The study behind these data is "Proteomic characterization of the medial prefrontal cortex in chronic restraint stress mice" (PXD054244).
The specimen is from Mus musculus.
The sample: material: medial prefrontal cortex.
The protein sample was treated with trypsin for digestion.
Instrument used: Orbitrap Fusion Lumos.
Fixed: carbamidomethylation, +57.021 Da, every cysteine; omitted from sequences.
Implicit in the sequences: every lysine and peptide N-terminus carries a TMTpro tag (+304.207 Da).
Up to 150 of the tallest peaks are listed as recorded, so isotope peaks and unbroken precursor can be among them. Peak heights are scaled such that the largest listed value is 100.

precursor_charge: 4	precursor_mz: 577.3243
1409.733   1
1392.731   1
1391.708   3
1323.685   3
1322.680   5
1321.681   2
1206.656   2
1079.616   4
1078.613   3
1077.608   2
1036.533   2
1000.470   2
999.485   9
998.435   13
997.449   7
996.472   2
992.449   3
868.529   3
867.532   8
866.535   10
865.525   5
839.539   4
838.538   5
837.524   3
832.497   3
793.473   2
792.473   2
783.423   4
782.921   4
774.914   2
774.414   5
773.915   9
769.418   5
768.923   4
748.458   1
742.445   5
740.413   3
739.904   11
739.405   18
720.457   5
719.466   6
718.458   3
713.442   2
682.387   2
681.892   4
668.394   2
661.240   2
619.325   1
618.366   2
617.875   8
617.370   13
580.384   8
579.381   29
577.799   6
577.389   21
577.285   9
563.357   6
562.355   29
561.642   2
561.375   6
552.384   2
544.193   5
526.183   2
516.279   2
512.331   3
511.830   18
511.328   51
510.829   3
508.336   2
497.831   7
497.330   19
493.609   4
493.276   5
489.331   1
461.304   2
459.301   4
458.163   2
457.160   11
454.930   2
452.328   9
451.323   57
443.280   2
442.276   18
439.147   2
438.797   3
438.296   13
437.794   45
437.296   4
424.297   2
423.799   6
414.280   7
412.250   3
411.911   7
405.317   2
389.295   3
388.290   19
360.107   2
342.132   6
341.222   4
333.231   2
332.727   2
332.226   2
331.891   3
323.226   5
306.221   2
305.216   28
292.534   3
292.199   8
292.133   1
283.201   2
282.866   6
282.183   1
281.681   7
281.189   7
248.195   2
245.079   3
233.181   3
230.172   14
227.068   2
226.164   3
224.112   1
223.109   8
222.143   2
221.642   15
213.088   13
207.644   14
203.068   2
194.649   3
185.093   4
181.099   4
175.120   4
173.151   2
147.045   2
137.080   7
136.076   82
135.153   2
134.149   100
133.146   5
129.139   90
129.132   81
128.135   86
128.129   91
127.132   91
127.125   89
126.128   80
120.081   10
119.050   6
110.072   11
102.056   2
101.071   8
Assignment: HKFPDEDSYQK
Estimated confidence: secure
Also possible: none found
Modified residues: only the fixed ones
Elemental formula: C86[13C]21H163N19[15N]6O30
Error: +6.8 ppm
Bonds covered: 9 of 10
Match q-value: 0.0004
Protein match: Phosphofurin acidic cluster sorting protein 1 (Pacs1, Q8K212)
Taxon: Mus musculus
Neutral mass: 2305.268 Da
Order taken from the database: P4-D5
Ion assignments: 101.07: imm(Q), 102.06: imm(E), 110.07: imm(H), 120.08: imm(F), 126.13: tag reporter, 127.13: tag reporter, 127.13: tag reporter, 128.13: tag reporter, 128.14: tag reporter, 129.13: tag reporter, 129.14: tag reporter, 133.15: tag reporter, 134.15: tag reporter, 135.15: tag reporter, 136.08: imm(Y), 137.08: imm(Y) iso1, 185.09: int. PD-CO, 203.07: int. DS, 213.09: int. PD, 221.64: b_1^2, 222.14: b_1^2 iso1, 226.16: y_1^2, 227.07: int. DE-H2O, 245.08: int. DE, 281.68: y_2-NH3^2, 282.18: y_2-NH3^2 iso1, 292.13: int. YQ, 292.20: b_2^3, 292.53: b_2^3 iso1, 305.22: tag ion, 306.22: tag ion iso1, 341.22: b_3^3, 342.13: int. PDE, 360.11: int. DED, 411.91: b_5^3, 412.25: b_5^3 iso1, 414.28: a_1, 437.79: b_2^2, 438.30: b_2^2 iso1, 438.80: b_2^2 iso2, 442.28: b_1, 443.28: b_1 iso1, 451.32: y_1, 452.33: y_1 iso1, 454.93: b_6^3, 457.16: int. PDED, 458.16: int. PDED iso1, 493.28: b_7^3, 493.61: b_7^3 iso1, 511.33: b_3^2, 511.83: b_3^2 iso1, 512.33: b_3^2 iso2, 544.19: int. PDEDS, 552.38: int. KF-CO, 561.38: y_2-H2O, 562.36: y_2-NH3, 563.36: y_2-NH3 iso1, 579.38: y_2, 580.38: int. KF, 617.37: b_5^2, 617.88: b_5^2 iso1, 619.33: b_10^3, 681.89: b_6^2, 739.41: b_7^2, 739.90: b_7^2 iso1, 742.45: y_3, 773.92: b_8-H2O^2, 774.41: b_8-H2O^2 iso1, 774.91: b_8-H2O^2 iso2, 782.92: b_8^2, 783.42: b_8^2 iso1